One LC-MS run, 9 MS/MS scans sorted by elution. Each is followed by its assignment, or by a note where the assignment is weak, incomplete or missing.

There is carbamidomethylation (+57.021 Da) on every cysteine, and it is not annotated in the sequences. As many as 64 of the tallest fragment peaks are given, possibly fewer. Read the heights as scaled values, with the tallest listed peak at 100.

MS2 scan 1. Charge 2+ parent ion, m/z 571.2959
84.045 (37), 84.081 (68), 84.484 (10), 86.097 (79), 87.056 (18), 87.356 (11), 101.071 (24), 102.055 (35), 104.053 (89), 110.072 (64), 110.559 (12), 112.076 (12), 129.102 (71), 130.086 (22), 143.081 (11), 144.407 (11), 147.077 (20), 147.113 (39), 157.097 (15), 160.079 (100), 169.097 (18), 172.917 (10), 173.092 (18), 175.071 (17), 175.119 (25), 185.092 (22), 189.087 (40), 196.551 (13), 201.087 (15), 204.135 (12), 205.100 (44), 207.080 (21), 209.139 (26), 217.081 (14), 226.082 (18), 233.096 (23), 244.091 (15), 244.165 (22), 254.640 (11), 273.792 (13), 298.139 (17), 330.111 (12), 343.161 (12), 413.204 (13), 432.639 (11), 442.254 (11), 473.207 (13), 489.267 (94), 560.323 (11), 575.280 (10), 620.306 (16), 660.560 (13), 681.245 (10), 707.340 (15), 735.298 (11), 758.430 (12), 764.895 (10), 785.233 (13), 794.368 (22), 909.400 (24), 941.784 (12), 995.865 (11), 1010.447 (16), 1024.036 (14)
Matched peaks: nothing assigned
Candidates: none found
Some peaks fit a peptide that may have been co-isolated: MTDSSMPSASK/2 at m/z 571.25, with y(1) 147.113, b(2) 233.096, y(5) 489.267, y(6) 620.306, y(7) 707.340, y(8) 794.368, y(9) 909.400, y(10) 1010.447

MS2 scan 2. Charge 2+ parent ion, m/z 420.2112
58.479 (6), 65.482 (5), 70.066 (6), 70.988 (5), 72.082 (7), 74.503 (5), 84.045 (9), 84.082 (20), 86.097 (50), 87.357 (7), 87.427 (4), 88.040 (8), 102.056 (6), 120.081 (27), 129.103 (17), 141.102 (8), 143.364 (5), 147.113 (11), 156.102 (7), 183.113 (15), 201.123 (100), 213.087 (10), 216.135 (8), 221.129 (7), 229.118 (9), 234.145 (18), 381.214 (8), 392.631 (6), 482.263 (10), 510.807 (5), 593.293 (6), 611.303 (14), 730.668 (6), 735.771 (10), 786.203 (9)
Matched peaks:
147.113 → y(1)
234.145 → y(2)
381.214 → y(3)
482.263 → y(4)
611.303 → y(5)
229.118 → b(2)
129.103 → y(1)-H2O
216.135 → y(2)-H2O
593.293 → y(5)-H2O
88.040 → a(1)
201.123 → a(2)
84.045 → imm. E-H2O
84.082 → imm. K-NH3
86.097 → imm. L/I
102.056 → imm. E
120.081 → imm. F
Candidates:
* DLETFSK: 0.90
Theoretical neutral mass: 838.4072 Da
Precursor mass error: +0.7 ppm
Explained intensity: 71%
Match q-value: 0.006

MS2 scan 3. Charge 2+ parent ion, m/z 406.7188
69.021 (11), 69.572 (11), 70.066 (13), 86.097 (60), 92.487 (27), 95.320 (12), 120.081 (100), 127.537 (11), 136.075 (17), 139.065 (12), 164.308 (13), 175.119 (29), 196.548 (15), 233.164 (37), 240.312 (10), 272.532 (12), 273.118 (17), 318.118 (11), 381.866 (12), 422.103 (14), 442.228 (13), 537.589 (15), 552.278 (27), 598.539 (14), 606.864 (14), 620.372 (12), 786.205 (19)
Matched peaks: nothing assigned
Candidates: unknown

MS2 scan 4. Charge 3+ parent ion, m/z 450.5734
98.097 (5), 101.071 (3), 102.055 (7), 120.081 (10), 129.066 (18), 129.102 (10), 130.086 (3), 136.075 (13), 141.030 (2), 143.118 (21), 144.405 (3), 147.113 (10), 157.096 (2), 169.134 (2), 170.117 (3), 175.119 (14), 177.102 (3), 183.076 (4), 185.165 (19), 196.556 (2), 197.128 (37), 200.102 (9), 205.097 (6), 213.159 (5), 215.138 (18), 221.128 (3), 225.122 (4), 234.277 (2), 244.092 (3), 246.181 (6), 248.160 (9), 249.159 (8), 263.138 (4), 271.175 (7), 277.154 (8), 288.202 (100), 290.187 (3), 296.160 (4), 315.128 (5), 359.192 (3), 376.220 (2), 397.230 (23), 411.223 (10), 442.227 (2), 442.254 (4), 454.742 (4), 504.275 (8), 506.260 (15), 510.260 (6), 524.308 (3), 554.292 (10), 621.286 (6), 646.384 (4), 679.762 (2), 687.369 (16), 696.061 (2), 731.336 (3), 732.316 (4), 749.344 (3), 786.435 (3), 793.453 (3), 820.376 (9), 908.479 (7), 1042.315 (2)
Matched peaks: nothing assigned
Candidates: unknown
Some peaks fit a peptide that may have been co-isolated: IVYLYTK/2 at m/z 450.27, with y(1) 147.113, b(2) 213.159, y(2) 248.160, b(3) 376.220, y(3) 411.223, y(4) 524.308, y(5) 687.369, y(6) 786.435

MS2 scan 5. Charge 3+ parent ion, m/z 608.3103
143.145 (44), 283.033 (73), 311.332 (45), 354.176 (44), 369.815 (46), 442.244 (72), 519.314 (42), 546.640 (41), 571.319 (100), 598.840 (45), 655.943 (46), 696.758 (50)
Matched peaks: nothing assigned
Candidates: not identified

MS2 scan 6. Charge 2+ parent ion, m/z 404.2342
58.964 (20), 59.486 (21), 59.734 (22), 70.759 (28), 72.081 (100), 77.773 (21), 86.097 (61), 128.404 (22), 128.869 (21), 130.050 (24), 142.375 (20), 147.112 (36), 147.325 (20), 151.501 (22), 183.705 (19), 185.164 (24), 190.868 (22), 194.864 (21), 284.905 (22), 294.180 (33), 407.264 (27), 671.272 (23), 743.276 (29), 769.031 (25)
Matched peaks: nothing assigned
Candidates: not identified

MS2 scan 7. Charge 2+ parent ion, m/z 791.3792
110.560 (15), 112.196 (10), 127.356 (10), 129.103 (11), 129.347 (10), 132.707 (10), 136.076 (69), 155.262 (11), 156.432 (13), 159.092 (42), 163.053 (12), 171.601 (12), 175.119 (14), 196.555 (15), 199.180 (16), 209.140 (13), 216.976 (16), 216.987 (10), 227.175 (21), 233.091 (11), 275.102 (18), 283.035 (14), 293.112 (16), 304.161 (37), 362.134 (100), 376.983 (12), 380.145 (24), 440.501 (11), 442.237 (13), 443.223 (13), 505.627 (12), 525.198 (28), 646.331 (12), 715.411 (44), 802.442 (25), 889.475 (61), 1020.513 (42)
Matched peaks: nothing assigned
Candidates: unidentified

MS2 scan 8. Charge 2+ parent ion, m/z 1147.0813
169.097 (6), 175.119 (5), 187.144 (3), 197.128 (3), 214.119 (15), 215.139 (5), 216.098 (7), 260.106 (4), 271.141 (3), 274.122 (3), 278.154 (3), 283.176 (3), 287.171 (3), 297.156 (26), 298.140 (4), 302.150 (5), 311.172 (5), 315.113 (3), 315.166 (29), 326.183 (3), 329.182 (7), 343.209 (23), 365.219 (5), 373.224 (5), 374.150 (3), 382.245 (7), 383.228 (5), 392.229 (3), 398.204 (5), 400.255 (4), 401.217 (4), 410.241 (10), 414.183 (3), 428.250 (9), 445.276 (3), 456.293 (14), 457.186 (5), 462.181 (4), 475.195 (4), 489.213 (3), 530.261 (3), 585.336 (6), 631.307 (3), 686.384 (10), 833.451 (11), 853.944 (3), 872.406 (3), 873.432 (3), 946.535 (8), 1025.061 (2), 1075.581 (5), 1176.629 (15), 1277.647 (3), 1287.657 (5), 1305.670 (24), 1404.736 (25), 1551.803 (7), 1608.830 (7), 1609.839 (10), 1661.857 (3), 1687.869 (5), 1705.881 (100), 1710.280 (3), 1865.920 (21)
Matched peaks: nothing assigned
Candidates: not identified

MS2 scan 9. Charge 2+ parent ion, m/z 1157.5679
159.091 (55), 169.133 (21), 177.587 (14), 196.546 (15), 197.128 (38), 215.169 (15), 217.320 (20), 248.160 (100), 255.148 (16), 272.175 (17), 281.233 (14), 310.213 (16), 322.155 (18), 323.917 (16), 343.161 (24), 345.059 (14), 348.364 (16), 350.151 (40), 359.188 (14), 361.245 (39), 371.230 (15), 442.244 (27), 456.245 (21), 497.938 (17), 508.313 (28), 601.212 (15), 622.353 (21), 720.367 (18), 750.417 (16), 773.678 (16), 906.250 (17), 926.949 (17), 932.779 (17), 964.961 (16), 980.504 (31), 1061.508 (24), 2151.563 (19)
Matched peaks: nothing assigned
Candidates: none found

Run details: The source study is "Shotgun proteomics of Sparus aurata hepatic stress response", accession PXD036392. The origin of the sample is Sparus aurata. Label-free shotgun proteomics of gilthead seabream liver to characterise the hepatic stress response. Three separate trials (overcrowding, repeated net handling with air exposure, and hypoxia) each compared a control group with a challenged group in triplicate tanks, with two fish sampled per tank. Liver proteins extracted in urea/thiourea/CHAPS, cleaned up, SP3 digestion with Trypsin/LysC; 500 ng peptides on nanoLC (50 cm C18 EASY-Spray) coupled to Q Exactive, positive-mode DDA top-10 HCD, label-free. Digested with trypsin. For these measurements the instrument was Q Exactive.